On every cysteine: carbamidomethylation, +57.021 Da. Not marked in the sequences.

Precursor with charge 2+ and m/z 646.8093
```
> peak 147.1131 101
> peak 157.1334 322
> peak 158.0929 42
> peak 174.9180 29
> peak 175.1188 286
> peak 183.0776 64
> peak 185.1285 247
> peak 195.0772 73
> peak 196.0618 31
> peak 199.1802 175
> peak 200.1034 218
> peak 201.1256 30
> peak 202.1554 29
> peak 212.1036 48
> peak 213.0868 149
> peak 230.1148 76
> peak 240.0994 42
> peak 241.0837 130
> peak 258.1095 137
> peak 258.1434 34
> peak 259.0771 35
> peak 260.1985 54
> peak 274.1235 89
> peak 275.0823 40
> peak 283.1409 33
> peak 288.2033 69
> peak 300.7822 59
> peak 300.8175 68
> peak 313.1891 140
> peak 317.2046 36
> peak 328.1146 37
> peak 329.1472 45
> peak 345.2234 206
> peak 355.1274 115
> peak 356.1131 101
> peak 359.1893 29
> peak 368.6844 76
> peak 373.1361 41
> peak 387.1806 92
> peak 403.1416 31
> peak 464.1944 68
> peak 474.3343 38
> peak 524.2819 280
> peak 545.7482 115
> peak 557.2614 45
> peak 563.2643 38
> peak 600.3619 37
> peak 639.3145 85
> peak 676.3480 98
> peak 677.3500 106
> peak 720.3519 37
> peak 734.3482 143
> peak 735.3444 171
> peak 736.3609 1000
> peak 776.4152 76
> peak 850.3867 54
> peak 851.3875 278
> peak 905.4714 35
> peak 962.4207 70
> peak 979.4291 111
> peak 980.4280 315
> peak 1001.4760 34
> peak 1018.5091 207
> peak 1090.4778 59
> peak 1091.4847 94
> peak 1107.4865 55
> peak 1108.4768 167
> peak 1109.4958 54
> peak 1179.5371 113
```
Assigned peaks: no ion series assigned
Hits: unassigned

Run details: The material is from Rattus norvegicus. Liver homogenized in sodium deoxycholate buffer, reduced/alkylated (TCEP, chloroacetamide), trypsin digested, SDB-RPS StageTip cleanup; nanoLC C18 120 min gradient, Q Exactive HF-X DDA top20 HCD positive mode; MaxQuant LFQ. Conditions of this sample: strain: Sprague-Dawley; material: liver; treatment: none (standard diet alone); dose: 0 mg/kg body weight; medium: standard diet; time: 12 weeks. The protease used was trypsin. The spectra were recorded with HCD fragmentation.